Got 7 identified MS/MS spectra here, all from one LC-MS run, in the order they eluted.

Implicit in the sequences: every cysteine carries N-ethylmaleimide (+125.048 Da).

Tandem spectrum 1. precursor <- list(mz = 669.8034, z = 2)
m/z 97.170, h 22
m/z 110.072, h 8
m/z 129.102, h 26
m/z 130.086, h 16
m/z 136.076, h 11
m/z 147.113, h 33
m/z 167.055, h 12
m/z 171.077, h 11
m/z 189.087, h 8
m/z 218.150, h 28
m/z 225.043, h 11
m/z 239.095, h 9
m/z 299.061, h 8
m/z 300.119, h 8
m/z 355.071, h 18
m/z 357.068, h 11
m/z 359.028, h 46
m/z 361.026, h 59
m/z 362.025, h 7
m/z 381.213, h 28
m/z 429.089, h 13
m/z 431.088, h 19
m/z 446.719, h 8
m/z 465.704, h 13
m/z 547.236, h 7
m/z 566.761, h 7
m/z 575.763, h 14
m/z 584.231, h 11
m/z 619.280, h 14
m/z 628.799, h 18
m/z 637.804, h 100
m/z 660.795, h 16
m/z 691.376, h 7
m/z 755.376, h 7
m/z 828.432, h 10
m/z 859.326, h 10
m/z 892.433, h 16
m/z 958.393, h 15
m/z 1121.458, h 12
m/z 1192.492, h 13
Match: TSEEHM[Oxidation]QVYAK
Posterior probability: 99%
Calculated mass: 1337.5922 Da | Error: +0.1 ppm | Order not shown by the fragments: M6-Q7
Ion assignments: 110.072 -> immonium H | 129.102 -> y1-18 | 130.086 -> y1-17 | 136.076 -> immonium Y | 147.113 -> y1 | 171.077 -> b2-18 | 189.087 -> b2 | 218.150 -> y2 | 300.119 -> b3-18 | 381.213 -> y3 | 446.719 -> y7^2 | 566.761 -> y9-18^2 | 575.763 -> y9^2 | 584.231 -> b5 | 619.280 -> y10^2 | 637.804 -> parent-64^2 | 660.795 -> parent-18^2 | 691.376 -> y6-64 | 755.376 -> y6 | 828.432 -> y7-64 | 859.326 -> b7 | 892.433 -> y7 | 958.393 -> b8 | 1121.458 -> b9 | 1192.492 -> b10

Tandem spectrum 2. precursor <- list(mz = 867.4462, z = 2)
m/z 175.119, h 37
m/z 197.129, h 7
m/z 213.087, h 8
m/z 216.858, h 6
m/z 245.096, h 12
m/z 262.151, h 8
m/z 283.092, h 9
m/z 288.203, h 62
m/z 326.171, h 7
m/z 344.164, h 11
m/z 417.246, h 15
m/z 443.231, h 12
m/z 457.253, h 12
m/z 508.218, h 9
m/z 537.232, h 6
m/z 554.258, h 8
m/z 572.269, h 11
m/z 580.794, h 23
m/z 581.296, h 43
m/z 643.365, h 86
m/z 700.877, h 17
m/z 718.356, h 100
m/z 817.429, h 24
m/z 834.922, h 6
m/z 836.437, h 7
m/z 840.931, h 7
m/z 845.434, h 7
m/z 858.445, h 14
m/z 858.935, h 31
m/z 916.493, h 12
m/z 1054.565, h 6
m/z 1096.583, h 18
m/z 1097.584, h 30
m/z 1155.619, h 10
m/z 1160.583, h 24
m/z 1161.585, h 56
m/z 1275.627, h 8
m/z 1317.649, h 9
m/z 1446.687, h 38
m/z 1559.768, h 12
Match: FGEDITQQRIEELR
Posterior probability: 90%
Calculated mass: 1732.8744 Da | Error: +2.0 ppm | Order not shown by the fragments: F1-E3, I5-E11
Ion assignments: 175.119 -> y1 | 288.203 -> y2 | 417.246 -> y3 | 643.365 -> y10^2 | 700.877 -> y11^2 | 858.445 -> parent-18^2 | 858.935 -> parent-17^2 | 1054.565 -> y8-17 | 1155.619 -> y9-17 | 1317.649 -> b11 | 1446.687 -> b12 | 1559.768 -> b13

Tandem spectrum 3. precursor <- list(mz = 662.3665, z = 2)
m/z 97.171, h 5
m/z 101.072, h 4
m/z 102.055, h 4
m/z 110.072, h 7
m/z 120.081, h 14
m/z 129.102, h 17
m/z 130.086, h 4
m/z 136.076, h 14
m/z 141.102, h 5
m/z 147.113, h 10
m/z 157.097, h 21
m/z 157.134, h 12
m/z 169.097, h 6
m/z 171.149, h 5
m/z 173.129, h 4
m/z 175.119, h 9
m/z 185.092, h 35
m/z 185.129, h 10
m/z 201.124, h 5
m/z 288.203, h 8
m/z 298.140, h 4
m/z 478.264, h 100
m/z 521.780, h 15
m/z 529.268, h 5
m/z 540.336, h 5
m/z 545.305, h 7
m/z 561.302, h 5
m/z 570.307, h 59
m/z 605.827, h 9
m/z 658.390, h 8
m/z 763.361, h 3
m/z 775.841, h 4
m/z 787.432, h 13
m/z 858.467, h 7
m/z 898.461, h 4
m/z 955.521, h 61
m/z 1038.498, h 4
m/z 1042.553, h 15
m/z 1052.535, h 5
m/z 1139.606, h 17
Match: LAPSPAELQELR
Posterior probability: 99%
Calculated mass: 1322.7194 Da | Error: -0.7 ppm | Order not shown by the fragments: Q9-E10
Ion assignments: 101.072 -> immonium Q | 102.055 -> immonium E | 141.102 -> internal-AP-28 | 157.097 -> internal-PS-28 | 157.134 -> a2 | 169.097 -> internal-AP | 175.119 -> y1 | 185.092 -> internal-PS | 185.129 -> b2 | 288.203 -> y2 | 298.140 -> internal-PAE | 478.264 -> y8^2 | 521.780 -> y9^2 | 545.305 -> y4 | 561.302 -> y10-18^2 | 570.307 -> y10^2 | 605.827 -> y11^2 | 658.390 -> y5 | 787.432 -> y6 | 858.467 -> y7 | 955.521 -> y8 | 1042.553 -> y9 | 1139.606 -> y10

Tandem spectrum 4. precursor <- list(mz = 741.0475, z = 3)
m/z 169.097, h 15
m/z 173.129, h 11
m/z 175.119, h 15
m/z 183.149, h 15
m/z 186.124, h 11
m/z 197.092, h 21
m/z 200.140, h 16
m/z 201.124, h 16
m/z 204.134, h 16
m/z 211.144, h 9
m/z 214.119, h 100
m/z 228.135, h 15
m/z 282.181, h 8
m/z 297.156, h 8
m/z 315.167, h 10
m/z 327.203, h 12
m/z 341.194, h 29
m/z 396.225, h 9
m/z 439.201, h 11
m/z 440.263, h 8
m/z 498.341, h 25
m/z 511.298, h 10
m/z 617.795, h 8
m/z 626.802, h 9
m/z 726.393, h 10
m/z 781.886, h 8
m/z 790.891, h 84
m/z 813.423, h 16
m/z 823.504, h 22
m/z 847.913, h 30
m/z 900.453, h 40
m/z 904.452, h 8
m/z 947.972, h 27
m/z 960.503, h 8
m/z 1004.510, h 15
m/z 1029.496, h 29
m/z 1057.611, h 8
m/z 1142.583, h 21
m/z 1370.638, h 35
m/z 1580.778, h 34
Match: VNISLNPLCLESSSQAVHGK
Posterior probability: 99%
Calculated mass: 2220.1209 Da | Error: -0.1 ppm | Order not shown by the fragments: V1-N2, P7-L8, S14-Q15, G19-K20
Ion assignments: 173.129 -> internal-IS-28 | 183.149 -> internal-PL-28 | 186.124 -> a2 | 197.092 -> b2-17 | 200.140 -> internal-NI-28 | 201.124 -> internal-IS | 204.134 -> y2 | 211.144 -> internal-PL | 214.119 -> b2 | 228.135 -> internal-NI | 297.156 -> internal-NIS-18 | 315.167 -> internal-NIS | 327.203 -> b3 | 341.194 -> y3 | 396.225 -> b4-18 | 439.201 -> internal-PLC | 440.263 -> y4 | 511.298 -> y5 | 726.393 -> y7 | 781.886 -> y14-18^2 | 790.891 -> y14^2 | 813.423 -> y8 | 847.913 -> y15^2 | 900.453 -> y9 | 904.452 -> y16^2 | 947.972 -> y17^2 | 1004.510 -> y18^2 | 1029.496 -> y10 | 1142.583 -> y11 | 1370.638 -> y12 | 1580.778 -> y14

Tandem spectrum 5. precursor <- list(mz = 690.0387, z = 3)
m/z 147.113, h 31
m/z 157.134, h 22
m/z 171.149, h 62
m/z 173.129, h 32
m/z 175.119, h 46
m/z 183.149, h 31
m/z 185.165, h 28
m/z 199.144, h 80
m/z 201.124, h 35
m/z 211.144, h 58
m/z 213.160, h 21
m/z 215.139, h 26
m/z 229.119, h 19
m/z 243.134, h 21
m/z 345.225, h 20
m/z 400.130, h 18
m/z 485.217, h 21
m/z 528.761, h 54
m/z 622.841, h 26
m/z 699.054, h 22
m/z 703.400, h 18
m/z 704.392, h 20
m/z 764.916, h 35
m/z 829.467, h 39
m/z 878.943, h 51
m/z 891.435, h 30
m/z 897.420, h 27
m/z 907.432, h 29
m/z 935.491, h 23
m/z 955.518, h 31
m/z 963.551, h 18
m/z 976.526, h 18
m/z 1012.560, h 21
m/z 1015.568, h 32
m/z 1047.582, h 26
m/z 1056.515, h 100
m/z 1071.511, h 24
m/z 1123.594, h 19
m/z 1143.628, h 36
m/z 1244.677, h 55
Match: VVICGGGITGASVAYHLGLR
Posterior probability: 90%
Calculated mass: 2067.0935 Da | Error: +0.4 ppm | Order not shown by the fragments: G5-I8, G10-A11, S12-V13, A14-L17, G18-L19
Ion assignments: 171.149 -> a2 | 175.119 -> y1 | 199.144 -> b2 | 345.225 -> y3 | 400.130 -> internal-CGGG | 622.841 -> y12^2 | 764.916 -> y16^2 | 829.467 -> y7 | 878.943 -> y17^2 | 935.491 -> y18^2 | 1015.568 -> y9 | 1143.628 -> y11 | 1244.677 -> y12

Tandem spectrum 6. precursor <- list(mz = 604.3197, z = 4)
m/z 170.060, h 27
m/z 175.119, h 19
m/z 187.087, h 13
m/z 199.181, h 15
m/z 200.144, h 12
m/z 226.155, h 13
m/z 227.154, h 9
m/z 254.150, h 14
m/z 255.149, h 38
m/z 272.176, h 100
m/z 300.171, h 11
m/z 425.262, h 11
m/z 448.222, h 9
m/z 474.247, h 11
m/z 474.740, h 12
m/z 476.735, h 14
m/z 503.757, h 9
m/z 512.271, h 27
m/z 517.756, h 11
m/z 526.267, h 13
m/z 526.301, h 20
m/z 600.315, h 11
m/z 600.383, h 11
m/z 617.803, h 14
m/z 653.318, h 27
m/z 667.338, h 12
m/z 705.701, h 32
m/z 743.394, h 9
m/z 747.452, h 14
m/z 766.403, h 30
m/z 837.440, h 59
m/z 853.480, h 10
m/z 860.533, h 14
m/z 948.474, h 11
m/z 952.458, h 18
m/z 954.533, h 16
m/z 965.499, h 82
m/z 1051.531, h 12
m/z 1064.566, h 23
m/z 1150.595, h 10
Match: WIGPNLRDQGNVVQALCHLR
Posterior probability: 90%
Calculated mass: 2413.2437 Da | Error: +2.5 ppm | Order not shown by the fragments: G3-V12, H18-L19
Ion assignments: 175.119 -> y1 | 272.176 -> a2 | 300.171 -> b2 | 425.262 -> y3 | 474.740 -> y7-17^2 | 617.803 -> b11-17^2 | 653.318 -> y4 | 667.338 -> b12-17^2 | 705.701 -> y18^3 | 743.394 -> y19^3 | 766.403 -> y5 | 837.440 -> y6 | 948.474 -> y7-17 | 965.499 -> y7 | 1064.566 -> y8

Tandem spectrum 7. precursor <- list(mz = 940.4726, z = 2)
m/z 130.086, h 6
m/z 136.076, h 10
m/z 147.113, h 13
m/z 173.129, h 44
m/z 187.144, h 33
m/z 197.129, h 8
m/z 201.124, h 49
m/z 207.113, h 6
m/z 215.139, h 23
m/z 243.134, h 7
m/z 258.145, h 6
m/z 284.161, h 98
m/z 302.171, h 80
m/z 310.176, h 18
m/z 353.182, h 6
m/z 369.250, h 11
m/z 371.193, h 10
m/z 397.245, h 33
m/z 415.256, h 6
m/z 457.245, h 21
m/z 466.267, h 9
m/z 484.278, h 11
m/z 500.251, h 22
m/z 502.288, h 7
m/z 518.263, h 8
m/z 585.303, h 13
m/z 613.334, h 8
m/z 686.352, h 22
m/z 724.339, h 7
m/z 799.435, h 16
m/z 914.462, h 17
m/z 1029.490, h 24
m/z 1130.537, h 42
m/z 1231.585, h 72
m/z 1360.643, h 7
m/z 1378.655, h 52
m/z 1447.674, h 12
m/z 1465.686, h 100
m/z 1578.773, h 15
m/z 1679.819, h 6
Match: SLTISFTTDDLTQFYK
Posterior probability: 99%
Calculated mass: 1878.9251 Da | Error: +2.9 ppm | Order not shown by the fragments: S1-L2
Ion assignments: 130.086 -> y1-17 | 136.076 -> immonium Y | 147.113 -> y1 | 173.129 -> a2 | 187.144 -> internal-LT-28 | 197.129 -> internal-LT-18 | 201.124 -> b2 | 215.139 -> internal-LT | 284.161 -> b3-18 | 302.171 -> b3 | 310.176 -> y2 | 397.245 -> b4-18 | 415.256 -> b4 | 457.245 -> y3 | 484.278 -> b5-18 | 502.288 -> b5 | 585.303 -> y4 | 686.352 -> y5 | 724.339 -> y12-18^2 | 799.435 -> y6 | 914.462 -> y7 | 1029.490 -> y8 | 1130.537 -> y9 | 1231.585 -> y10 | 1360.643 -> y11-18 | 1378.655 -> y11 | 1447.674 -> y12-18 | 1465.686 -> y12 | 1578.773 -> y13 | 1679.819 -> y14

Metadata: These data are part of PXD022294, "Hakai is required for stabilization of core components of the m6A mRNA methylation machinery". Taxon: Drosophila melanogaster. Conditions of this sample: strain: S2R+; material: cells; genotype: control knockdown (lacZ dsRNA). The proteins underwent trypsin digestion. Acquisition: HCD on Q Exactive Plus.